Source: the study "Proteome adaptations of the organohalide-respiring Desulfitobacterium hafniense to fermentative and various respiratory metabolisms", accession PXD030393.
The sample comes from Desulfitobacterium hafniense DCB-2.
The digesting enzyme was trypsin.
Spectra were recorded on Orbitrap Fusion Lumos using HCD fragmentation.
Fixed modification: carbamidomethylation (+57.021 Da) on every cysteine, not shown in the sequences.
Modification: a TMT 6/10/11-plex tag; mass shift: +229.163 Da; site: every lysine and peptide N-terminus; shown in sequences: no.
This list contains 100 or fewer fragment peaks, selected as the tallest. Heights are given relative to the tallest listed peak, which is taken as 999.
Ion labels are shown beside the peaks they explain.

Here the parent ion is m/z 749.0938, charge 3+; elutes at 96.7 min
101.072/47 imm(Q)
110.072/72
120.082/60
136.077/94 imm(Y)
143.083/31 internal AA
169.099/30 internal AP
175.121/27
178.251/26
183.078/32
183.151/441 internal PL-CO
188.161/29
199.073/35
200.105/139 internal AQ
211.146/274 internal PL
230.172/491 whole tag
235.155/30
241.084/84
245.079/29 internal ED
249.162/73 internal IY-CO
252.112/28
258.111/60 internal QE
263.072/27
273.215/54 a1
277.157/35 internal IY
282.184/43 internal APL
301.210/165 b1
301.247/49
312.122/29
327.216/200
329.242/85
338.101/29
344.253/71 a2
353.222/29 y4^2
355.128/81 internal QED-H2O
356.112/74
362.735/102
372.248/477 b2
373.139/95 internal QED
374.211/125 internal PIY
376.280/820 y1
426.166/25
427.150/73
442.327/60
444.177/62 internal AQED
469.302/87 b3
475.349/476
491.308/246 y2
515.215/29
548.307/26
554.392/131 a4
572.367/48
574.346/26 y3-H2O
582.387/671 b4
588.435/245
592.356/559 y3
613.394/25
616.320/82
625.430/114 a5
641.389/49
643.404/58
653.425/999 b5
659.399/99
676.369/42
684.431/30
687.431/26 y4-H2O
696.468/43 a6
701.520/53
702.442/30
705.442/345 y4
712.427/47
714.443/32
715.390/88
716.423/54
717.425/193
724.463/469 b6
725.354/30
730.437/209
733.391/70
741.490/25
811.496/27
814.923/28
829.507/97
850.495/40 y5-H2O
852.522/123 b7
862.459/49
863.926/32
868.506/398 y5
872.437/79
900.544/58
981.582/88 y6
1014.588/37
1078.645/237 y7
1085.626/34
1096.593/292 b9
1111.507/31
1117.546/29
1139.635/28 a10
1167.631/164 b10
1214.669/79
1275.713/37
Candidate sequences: {"AAPLAAQEDAPIYLTDK": "99%"}
Monoisotopic mass: 2244.2407 Da | Intensity explained: 70% | Bond coverage: 15 of 16 | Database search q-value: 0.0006 | From protein: Putative cell wall binding repeat 2-containing protein (Dhaf_4483, B8FWI6) | Protein's organism: Desulfitobacterium hafniense | Termini: one end was not made by the enzyme